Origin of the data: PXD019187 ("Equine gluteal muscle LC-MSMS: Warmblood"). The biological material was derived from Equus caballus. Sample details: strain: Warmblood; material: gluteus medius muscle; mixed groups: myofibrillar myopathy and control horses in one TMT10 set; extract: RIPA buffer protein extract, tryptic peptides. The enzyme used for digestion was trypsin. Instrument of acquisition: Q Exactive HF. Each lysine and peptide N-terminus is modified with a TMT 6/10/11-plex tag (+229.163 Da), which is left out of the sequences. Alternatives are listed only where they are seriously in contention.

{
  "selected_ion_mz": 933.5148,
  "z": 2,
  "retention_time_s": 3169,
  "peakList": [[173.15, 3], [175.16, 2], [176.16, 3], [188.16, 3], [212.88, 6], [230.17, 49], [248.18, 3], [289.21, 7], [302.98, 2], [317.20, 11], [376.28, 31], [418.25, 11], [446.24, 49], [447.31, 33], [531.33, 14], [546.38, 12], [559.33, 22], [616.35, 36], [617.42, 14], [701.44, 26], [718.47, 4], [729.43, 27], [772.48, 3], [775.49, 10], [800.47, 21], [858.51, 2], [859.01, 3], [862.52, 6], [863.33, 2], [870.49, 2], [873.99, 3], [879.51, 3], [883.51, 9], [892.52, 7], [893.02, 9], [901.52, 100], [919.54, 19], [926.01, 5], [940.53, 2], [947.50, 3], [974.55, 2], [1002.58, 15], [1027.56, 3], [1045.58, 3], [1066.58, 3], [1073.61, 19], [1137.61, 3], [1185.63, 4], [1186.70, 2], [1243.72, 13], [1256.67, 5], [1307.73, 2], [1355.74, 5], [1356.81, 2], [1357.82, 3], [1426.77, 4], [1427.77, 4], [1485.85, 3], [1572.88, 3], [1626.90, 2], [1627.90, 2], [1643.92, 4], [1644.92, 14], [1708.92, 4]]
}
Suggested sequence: SEIGIAM[Oxidation]GSGTAVAK (confidence 99%)
Modified residues: oxidation on M7; Share of listed intensity explained: 87%; Bonds covered: 14 of 14; Protein match: Calcium-transporting ATPase (ATP2A2, Q257U4); Residues: 713-727; Species: Equus caballus; Residues the ladder does not order: none
Marked peaks: {"901.52": "y8-18", "230.17": "whole tag", "446.24": "b2", "616.35": "b4", "447.31": "y2", "376.28": "y1", "729.43": "b5", "701.44": "y5-17", "559.33": "b3", "800.47": "b6", "919.54": "y8", "1073.61": "y10-64", "1002.58": "y9-64", "617.42": "y4", "531.33": "a3", "1243.72": "y12-64", "546.38": "y3", "418.25": "a2", "317.20": "b1", "775.49": "y6", "883.51": "b7-64", "289.21": "a1", "862.52": "y7", "1355.74": "b13-64", "1256.67": "b12-64", "1185.63": "b11-64", "1427.77": "b14-64 M+1", "1426.77": "b14-64", "718.47": "y5", "947.50": "b7", "1137.61": "y10", "1485.85": "y14-64", "1066.58": "y9", "772.48": "a6", "1027.56": "b9-64", "1357.82": "y13-64 M+1", "940.53": "b8-64", "1356.81": "y13-64", "1307.73": "y12", "1186.70": "y11-64"}